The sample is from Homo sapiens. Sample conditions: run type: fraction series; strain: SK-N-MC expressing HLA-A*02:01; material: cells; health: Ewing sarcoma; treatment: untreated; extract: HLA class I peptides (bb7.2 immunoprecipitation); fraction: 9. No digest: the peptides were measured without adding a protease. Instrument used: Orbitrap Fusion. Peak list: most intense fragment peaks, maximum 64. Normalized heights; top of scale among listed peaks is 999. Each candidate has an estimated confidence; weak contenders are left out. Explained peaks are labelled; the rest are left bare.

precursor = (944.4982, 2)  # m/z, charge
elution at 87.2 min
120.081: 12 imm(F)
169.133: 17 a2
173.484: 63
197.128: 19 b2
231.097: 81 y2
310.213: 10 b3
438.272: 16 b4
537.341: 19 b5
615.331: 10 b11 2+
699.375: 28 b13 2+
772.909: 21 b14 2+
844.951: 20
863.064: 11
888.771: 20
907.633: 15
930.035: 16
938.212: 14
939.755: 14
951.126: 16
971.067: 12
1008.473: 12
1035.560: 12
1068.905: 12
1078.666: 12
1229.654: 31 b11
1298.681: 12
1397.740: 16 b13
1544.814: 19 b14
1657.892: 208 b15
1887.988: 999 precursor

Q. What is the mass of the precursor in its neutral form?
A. By the relation M = (m/z − 1.00728) × 2, M is 1886.982 Da.

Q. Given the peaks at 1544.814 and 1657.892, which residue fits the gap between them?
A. gap=113.078; residue=leucine or isoleucine (L/I); residue mass=113.084

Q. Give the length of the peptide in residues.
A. 17 residues.

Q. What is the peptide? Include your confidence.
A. PVLQVPTHVEEPAFLPD [firm]